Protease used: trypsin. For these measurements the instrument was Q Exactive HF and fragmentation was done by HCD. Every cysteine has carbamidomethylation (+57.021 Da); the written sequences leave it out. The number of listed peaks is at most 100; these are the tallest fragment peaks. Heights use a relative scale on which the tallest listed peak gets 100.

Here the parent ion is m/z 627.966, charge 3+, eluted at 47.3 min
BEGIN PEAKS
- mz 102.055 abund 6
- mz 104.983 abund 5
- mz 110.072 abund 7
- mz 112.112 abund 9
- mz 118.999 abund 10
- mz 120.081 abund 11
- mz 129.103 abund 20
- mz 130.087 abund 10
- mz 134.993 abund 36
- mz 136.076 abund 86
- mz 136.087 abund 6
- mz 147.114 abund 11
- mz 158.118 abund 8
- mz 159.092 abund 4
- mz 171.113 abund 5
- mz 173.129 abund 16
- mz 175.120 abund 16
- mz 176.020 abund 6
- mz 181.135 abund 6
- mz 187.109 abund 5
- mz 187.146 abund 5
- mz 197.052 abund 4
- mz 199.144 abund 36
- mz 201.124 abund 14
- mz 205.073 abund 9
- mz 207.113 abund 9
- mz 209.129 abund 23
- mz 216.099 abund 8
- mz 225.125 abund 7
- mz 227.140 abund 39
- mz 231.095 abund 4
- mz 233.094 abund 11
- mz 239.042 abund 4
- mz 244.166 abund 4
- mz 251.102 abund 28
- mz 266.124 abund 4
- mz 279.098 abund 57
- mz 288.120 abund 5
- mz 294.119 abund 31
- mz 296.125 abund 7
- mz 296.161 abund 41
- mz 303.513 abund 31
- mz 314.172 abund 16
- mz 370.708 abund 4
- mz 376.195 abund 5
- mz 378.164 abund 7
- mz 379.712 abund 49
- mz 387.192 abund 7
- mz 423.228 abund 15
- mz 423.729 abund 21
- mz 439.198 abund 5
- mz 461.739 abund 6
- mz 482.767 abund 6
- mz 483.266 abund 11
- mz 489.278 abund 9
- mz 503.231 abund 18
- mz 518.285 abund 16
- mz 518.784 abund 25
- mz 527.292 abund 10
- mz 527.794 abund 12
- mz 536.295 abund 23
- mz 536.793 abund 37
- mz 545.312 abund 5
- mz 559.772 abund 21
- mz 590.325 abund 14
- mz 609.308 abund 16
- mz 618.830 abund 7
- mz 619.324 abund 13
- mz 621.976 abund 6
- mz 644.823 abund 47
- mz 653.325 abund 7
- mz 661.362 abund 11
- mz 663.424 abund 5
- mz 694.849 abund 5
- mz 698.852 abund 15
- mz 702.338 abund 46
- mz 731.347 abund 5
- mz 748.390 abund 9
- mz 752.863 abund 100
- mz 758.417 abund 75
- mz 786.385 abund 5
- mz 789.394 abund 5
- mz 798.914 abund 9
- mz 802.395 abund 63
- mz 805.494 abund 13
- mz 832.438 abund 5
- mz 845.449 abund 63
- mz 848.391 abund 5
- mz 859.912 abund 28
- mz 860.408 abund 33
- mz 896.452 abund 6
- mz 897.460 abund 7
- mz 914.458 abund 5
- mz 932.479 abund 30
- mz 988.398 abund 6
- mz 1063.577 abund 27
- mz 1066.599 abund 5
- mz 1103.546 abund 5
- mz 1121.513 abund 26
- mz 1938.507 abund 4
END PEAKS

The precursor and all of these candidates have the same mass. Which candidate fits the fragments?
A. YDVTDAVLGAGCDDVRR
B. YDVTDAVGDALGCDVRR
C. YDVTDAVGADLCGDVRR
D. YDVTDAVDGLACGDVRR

Final answer: A, YDVTDAVLGAGCDDVRR.

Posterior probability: 99%
Interpreted peaks:
175.120: y1
545.312: y4
439.198: y7++
503.231: y9++
559.772: y10++
609.308: y11++
644.823: y12++
702.338: y13++
752.863: y14++
802.395: y15++
859.912: y16++
279.098: b2
378.164: b3
251.102: a2
288.120: internal-TDA
136.076: Y immonium
860.408: y16++ iso1